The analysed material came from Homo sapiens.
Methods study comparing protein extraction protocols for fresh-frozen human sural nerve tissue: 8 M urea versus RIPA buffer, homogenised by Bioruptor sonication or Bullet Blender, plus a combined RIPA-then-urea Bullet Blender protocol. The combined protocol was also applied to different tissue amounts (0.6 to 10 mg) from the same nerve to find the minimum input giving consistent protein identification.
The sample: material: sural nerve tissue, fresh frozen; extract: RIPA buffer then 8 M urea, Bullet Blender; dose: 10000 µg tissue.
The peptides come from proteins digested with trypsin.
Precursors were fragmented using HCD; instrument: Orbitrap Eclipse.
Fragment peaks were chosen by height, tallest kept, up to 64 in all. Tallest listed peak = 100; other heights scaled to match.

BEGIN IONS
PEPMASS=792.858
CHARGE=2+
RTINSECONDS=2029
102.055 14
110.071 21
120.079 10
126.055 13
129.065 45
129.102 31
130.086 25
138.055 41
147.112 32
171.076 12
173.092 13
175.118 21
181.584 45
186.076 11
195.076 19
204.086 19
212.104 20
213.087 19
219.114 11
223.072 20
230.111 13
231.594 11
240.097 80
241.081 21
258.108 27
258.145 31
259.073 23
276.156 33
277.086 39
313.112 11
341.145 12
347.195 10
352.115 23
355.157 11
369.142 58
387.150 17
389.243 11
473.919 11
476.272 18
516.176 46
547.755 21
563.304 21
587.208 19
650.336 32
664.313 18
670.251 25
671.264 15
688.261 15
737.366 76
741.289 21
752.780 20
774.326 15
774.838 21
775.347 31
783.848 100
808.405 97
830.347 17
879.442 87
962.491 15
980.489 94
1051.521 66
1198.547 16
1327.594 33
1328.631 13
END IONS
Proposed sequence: EQEM(+15.99)ATAASSSSLEK (confident, 99%)
Modified residues: oxidation on M4
Explained intensity: 66%
Backbone bonds with an ion: 13 of 14
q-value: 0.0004
Precursor neutral mass: 1583.701 Da
Labelled peaks:
783.85	prec-H2O++
808.41	y_8
980.49	y_10
879.44	y_9
240.10	b_2-H2O
737.37	y_7
1051.52	y_11
369.14	b_3-H2O
516.18	b_4-H2O
277.09	int(EM(+15.99))
276.16	y_2
1327.59	y_13
147.11	y_1
650.34	y_6
258.15	y_2-H2O
129.10	y_1-H2O
258.11	b_2
130.09	y_1-NH3
259.07	int(EM(+15.99)-H2O)
563.30	y_5
241.08	b_2-NH3
587.21	b_5-H2O
664.31	y_13++
476.27	y_4
387.15	b_3
1198.55	y_12
688.26	b_6-H2O
102.06	a_1
173.09	int(AT)
230.11	a_2
389.24	y_3